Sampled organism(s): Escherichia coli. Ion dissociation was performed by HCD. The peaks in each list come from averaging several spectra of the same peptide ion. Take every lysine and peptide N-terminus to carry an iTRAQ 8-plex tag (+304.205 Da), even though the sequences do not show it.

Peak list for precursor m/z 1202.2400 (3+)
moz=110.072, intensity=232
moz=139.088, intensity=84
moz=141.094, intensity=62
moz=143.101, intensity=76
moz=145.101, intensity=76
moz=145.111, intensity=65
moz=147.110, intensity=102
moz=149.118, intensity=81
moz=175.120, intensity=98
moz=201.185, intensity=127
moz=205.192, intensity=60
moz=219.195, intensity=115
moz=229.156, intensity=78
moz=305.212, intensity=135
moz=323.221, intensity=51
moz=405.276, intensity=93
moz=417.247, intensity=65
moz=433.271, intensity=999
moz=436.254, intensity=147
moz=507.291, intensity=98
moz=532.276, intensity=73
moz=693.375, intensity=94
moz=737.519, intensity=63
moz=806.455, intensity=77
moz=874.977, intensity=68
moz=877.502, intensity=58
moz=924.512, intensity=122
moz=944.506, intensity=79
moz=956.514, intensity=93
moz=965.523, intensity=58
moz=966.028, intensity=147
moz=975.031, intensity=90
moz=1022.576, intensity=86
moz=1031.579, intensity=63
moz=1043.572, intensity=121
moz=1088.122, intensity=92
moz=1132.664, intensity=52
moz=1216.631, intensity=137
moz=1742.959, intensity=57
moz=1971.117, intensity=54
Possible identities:
1) MAWLATQEN[+0.9840]GEQVEHEETPYPLVDDLER, probability 0.90
Molecular formula: C150[13C]7H238N39[15N]O55S
Calculated monoisotopic mass: 3603.6982 Da
Explained intensity: 29%
Bond coverage: 10 of 27
Protein: tRNA (cytidine/uridine-2'-O-)-methyltransferase TrmJ (trmJ, P0AE01)
Order taken from the database: T6-T18, P19-Y20, P21-D24, L26-E27
Labelled peaks: 110.072 H immonium, 175.120 y1, 305.212 tag ion, 417.247 y3, 436.254 b1, 507.291 b2, 532.276 y4, 693.375 b3, 806.455 b4, 877.502 b5, 956.514 y8, 1216.631 y10